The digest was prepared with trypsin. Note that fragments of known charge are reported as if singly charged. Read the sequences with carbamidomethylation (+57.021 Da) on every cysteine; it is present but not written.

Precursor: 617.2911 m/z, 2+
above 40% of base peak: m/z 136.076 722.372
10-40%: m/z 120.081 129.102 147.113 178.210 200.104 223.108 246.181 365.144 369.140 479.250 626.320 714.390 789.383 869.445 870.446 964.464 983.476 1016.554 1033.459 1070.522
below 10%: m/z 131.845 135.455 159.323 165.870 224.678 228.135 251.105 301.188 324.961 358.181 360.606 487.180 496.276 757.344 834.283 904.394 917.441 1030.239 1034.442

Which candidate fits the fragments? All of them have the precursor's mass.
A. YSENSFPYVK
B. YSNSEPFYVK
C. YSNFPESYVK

Which one? C, YSNFPESYVK.

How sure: confident
Marked peaks:
F immonium: 120.081
y1-H2O: 129.102
Y immonium: 136.076
y1: 147.113
a2: 223.108
y2: 246.181
b2: 251.105
b3: 365.144
y4-NH3: 479.250
y4: 496.276
y6: 722.372
y7: 869.445
y8: 983.476
y9: 1070.522